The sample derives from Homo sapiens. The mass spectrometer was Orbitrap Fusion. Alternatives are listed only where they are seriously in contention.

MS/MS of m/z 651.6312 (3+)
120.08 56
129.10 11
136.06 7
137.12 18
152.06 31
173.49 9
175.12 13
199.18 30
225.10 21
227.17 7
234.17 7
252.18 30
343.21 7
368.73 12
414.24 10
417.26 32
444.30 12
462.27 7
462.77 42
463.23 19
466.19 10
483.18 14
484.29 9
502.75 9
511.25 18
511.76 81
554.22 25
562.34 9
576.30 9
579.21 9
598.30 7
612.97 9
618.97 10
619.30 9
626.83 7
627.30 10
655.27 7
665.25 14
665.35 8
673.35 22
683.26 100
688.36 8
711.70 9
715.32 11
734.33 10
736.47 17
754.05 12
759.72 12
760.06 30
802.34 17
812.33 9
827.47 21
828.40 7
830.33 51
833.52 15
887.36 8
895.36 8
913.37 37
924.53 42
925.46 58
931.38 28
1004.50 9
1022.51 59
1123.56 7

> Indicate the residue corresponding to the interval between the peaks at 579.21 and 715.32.
Observed 136.11, residue mass 136.11, matched to lysine (K) with a heavy SILAC label.

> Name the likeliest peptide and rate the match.
1. HSEEAEFTPPLK[+8.0142]C[+57.0215]S[+79.9663]PK[+8.0142] (confidence 99%)

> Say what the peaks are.
b6 683.26
y8++ 511.76
y8 1022.51
y7 925.46
immonium F 120.08
b7 830.33
y8-H3PO4 924.53
y8-H3PO4++ 462.77
b8-H2O 913.37
y2 252.18
b8 931.38
b5 554.22
y7-H3PO4 827.47
b2 225.10
y7++ 463.23
y1-H2O 137.12
a7 802.34
b6-H2O 665.25
b4 483.18
internal-PPLK[+8.0142] 444.30
y5 715.32
y7-H3PO4++ 414.24
y10-NH3++ 627.30
b8++ 466.19
p-H3PO4+++ 618.97
b7-H2O 812.33
y8-H2O 1004.50
p-H3PO4+++ isotope 619.30
y8-H2O++ 502.75
y4 579.21
a6 655.27
y9 1123.56
y2-H2O 234.17
y6 828.40

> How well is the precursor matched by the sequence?
The computed m/z is 651.6313; the error is therefore -0.2 ppm.

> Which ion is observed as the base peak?
Ion: b6. m/z: 683.26. Corresponds to the first 6 residues (HSEEAE), charge 1+.

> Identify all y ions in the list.
y2, y4, y5, y6, y7, y8 and y9.